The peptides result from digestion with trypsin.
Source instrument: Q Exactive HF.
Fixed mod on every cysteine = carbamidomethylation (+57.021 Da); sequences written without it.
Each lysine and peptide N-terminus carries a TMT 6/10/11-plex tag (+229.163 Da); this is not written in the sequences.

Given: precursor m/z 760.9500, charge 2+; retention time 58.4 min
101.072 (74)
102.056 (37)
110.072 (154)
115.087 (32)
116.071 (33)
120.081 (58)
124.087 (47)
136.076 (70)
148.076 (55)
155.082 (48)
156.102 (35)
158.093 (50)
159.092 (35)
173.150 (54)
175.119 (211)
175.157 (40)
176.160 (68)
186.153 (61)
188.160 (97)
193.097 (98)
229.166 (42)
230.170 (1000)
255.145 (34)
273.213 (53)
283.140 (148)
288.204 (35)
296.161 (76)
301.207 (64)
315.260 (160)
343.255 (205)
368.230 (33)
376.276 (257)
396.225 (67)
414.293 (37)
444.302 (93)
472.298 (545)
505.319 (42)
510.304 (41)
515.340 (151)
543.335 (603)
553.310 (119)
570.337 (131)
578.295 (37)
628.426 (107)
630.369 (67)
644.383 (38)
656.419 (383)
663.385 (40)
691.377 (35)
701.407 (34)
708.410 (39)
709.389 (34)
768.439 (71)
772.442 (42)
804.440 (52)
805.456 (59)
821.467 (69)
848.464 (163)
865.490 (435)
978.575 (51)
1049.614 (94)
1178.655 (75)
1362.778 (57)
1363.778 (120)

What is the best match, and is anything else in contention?
LEALPPTPGQLR
P(correct): 0.90

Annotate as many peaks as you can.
[(101.072, "imm(Q)"), (102.056, "imm(E)"), (155.082, "internal-PG"), (158.093, "y1-NH3"), (175.119, "y1"), (230.170, "intact tag"), (283.140, "internal-PGQ"), (288.204, "y2"), (296.161, "internal-PPT"), (315.260, "a1"), (343.255, "b1"), (396.225, "internal-PGQL"), (444.302, "a2"), (472.298, "b2"), (515.340, "a3"), (543.335, "b3"), (553.310, "y5-NH3"), (570.337, "y5"), (578.295, "internal-PPTPGQ"), (628.426, "a4"), (656.419, "b4"), (768.439, "y7"), (848.464, "y8-NH3"), (865.490, "y8"), (978.575, "y9"), (1049.614, "y10"), (1178.655, "y11")]

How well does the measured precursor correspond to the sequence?
Calculated m/z 760.9535 implies an error of -4.6 ppm.

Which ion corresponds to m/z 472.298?
m/z 472.298 is due to b2, that is, the first 2 residues (LE), charge 1+.

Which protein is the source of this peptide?
Transmembrane protein 65 (Tmem65, Q4VAE3), residues 98 to 109.

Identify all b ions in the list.
b1, b2, b3 and b4.